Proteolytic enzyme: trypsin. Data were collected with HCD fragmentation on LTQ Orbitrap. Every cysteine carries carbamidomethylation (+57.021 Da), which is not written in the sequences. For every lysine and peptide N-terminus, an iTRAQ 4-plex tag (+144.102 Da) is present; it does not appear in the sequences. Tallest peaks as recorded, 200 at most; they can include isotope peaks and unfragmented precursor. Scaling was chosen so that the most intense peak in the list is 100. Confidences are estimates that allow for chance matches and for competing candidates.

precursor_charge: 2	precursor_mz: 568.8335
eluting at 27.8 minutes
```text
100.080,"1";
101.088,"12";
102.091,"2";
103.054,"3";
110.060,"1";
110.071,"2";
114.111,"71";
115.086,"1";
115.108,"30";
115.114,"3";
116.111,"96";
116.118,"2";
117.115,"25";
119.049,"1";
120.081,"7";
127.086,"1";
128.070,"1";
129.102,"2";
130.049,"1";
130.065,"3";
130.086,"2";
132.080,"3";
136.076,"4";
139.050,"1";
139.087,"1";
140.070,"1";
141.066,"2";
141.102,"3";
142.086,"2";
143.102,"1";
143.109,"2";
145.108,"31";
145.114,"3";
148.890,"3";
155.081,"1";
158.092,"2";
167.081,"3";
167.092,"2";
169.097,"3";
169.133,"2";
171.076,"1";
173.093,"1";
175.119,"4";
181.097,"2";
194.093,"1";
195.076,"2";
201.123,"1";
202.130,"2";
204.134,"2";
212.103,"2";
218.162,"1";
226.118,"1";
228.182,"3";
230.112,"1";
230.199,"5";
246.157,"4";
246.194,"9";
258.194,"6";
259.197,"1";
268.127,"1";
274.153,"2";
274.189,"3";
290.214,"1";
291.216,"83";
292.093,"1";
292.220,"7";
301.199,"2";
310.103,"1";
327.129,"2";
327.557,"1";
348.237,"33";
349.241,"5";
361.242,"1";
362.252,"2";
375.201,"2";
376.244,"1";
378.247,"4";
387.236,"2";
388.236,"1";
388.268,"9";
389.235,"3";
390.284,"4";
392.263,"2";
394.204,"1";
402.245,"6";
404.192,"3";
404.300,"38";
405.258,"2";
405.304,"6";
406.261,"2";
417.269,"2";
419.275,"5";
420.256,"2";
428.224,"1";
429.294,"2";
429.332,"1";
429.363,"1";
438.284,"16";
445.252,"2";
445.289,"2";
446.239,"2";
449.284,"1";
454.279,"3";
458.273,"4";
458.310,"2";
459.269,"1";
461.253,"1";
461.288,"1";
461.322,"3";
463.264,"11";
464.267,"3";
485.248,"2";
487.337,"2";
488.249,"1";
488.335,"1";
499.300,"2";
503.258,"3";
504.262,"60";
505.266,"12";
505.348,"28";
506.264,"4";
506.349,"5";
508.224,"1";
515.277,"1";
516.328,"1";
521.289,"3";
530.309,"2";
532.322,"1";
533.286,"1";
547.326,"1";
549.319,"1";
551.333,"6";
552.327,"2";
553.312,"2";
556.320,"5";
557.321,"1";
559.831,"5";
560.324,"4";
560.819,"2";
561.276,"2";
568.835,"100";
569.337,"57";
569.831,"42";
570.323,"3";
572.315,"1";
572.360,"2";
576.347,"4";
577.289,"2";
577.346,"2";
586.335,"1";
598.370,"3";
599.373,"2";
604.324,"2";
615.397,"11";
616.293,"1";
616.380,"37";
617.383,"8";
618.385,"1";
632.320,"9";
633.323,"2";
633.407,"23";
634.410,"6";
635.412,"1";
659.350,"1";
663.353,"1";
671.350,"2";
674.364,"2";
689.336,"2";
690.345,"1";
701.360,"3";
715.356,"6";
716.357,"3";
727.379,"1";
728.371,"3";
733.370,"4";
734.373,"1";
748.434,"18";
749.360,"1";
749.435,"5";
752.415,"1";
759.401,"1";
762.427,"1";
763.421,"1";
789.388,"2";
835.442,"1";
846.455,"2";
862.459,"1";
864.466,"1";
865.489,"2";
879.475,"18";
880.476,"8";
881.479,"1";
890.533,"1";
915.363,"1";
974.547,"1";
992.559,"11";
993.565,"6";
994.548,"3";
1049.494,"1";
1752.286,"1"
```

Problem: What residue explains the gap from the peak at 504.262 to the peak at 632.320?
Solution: The difference is 128.058, which corresponds to glutamine (Q), residue mass 128.059.

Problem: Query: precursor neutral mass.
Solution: 1135.652 Da, where the mass equals 2 times (m/z − 1.00728).

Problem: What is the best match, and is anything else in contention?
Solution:
1. IMDQTLK: 99%

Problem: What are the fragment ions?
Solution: reporter = 114.11, reporter = 115.11, reporter = 115.11, reporter = 116.11, reporter = 116.12, reporter = 117.12, intact tag = 145.11, int(QT-H2O) = 212.10, int(QT) = 230.11, a1 = 230.20, b1 = 258.19, b1 isotope = 259.20, y1-NH3 = 274.19, y1 = 291.22, y1 isotope = 292.22, a2 = 361.24, b2 = 389.24, y2 = 404.30, y2 isotope = 405.30, y3-H2O = 487.34, b3 = 504.26, b3 isotope = 505.27, y3 = 505.35, y3 isotope = 506.35, precursor-H2O^2+ = 559.83, precursor-NH3^2+ = 560.32, precursor^2+ = 568.84, precursor^2+ isotope = 569.34, a4 = 604.32, y4-H2O = 615.40, y4-NH3 = 616.38, y4-NH3 isotope = 617.38, y4-NH3 2nd isotope = 618.39, b4 = 632.32, b4 isotope = 633.32, y4 = 633.41, y4 isotope = 634.41, y4 2nd isotope = 635.41, b5-H2O = 715.36, b5-H2O isotope = 716.36, b5 = 733.37, b5 isotope = 734.37, y5 = 748.43, y5 isotope = 749.44, b6 = 846.46, y6 = 879.48, y6 isotope = 880.48, y6 2nd isotope = 881.48

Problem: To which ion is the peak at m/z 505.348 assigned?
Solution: Assignment for m/z 505.348: y3, i.e. the last 3 residues (TLK), charge 1+.

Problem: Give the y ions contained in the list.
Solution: y1, y2, y3, y4, y5 and y6.

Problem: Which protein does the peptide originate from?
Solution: Isoform 3 of Tropomyosin alpha-1 chain (TPM1, P09493-3), residues 199 to 205; number of other genes with the same peptide: 1.

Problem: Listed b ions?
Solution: b1, b2, b3, b4, b5 and b6.